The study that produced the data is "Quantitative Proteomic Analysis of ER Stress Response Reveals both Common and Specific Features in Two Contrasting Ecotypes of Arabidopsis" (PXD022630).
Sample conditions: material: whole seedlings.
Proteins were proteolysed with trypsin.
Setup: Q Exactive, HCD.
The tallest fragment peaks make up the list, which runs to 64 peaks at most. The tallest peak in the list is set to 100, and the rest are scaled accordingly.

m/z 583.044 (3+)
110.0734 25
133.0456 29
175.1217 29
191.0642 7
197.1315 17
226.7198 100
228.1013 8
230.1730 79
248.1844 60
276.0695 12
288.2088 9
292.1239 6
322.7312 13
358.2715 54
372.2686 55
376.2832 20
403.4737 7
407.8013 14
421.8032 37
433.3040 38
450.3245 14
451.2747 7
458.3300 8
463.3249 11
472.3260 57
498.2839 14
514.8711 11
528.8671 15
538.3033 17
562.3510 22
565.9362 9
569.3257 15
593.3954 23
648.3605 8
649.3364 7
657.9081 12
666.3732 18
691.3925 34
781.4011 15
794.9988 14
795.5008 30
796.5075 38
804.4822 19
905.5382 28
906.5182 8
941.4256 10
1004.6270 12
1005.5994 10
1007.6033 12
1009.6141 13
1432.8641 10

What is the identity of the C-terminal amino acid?
K = lysine.

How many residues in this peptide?
10 residues long.

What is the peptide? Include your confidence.
[+229.1629]-K[+229.1629]GVVTLEEGK[+229.1629]
Chance of being right: 99%

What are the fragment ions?
230.1730	whole tag
322.7312	b2++
358.2715	y1-H2O
372.2686	b3++
376.2832	y1
421.8032	b4++
433.3040	y2
463.3249	b5-H2O++
472.3260	b5++
528.8671	b6++
562.3510	y3
593.3954	b7++
657.9081	b8++
691.3925	y4
804.4822	y5
905.5382	y6

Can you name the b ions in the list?
b2, b3, b4, b5, b6, b7 and b8.

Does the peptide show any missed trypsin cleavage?
1 (after K1).